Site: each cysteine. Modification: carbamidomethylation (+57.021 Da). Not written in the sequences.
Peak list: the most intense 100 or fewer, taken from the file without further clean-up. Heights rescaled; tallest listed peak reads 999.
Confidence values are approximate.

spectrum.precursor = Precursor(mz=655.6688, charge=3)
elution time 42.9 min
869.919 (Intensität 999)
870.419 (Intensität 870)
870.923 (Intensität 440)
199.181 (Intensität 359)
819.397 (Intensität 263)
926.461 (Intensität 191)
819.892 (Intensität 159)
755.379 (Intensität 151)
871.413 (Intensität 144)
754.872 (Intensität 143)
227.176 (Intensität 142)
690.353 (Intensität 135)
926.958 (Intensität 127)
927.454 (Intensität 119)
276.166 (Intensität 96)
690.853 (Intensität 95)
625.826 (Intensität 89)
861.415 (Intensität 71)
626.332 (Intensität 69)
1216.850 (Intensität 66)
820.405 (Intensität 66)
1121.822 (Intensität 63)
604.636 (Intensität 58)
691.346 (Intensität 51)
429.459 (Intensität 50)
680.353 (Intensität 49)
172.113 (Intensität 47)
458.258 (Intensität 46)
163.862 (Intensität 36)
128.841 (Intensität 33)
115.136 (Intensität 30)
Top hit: LLTEEEYRIQGEVETR, 90%
PTMs: none; Theoretical neutral mass: 1963.9851 Da; Mass error: -0.3 ppm; Bonds covered: 7 of 15; Measured neutral mass: 1963.985 Da
Peak labels: y2 at 276.166, y6 at 690.353, y10²⁺ at 625.826, y12²⁺ at 754.872, y13²⁺ at 819.397, y14²⁺ at 869.919, y15²⁺ at 926.461, b2 at 227.176, y14-NH3²⁺ at 861.415, a2 at 199.181, y10²⁺ isotope at 626.332, y12²⁺ isotope at 755.379, y13²⁺ isotope at 819.892, y14²⁺ isotope at 870.419, y14²⁺ 2nd isotope at 870.923, y15²⁺ isotope at 926.958, y15²⁺ 2nd isotope at 927.454

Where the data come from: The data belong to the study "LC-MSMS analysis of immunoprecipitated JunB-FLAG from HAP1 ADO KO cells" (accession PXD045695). Sample organism: Homo sapiens. Sample conditions: strain: HAP1; material: cells; genotype: ADO knockout, transfected with JUNB-FLAG plasmid; health: chronic myelogenous leukemia derived cell line; treatment: non-targeting control siRNA; dose: 25 nM siRNA; medium: IMDM; extract: JUNB-FLAG immunoprecipitation (Flag-Trap), Arg-C digest. Note that the data were acquired on Orbitrap Eclipse with HCD fragmentation.